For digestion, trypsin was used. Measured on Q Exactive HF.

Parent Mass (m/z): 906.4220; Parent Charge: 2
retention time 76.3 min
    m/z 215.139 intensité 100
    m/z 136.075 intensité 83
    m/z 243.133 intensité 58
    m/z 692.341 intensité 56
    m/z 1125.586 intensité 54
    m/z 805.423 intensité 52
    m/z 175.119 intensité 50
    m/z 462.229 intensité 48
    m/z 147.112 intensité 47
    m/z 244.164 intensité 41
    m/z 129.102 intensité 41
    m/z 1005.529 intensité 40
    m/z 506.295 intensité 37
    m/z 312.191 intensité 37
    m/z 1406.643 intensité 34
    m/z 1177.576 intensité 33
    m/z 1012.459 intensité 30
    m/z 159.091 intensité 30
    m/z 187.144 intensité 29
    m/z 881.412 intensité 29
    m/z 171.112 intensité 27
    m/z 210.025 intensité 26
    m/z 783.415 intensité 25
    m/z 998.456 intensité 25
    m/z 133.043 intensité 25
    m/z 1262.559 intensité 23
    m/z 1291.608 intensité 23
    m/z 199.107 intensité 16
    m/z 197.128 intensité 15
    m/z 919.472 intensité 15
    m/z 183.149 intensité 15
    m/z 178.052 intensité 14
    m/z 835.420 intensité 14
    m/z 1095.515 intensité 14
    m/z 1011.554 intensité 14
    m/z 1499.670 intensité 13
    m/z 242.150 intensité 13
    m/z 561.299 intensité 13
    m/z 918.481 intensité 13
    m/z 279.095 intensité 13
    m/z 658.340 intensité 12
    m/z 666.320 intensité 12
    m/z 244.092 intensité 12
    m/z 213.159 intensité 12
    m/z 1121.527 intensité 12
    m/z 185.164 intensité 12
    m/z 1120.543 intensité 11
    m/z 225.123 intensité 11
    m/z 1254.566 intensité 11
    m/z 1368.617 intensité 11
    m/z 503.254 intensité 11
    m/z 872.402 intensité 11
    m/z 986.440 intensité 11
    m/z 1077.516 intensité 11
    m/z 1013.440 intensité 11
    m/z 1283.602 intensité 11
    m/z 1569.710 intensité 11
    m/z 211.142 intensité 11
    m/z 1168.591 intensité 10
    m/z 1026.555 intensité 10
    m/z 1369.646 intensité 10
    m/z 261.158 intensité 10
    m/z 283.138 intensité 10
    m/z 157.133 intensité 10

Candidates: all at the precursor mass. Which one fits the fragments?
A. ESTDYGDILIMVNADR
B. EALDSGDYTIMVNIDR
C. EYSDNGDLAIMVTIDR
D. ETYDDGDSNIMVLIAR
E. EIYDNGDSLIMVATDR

Option E. Looking at matched b and y ions, we get 1 for A, 2 for B, 1 for C, 1 for D and 11 for E.

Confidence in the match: high, 90%
Assignments:
175.119: y1
462.229: y4
561.299: y5
692.341: y6
805.423: y7
1005.529: y9
1120.543: y10
1177.576: y11
1291.608: y12
1406.643: y13
1569.710: y14
243.133: b2
225.123: b2-H2O
215.139: a2
136.075: imm. Y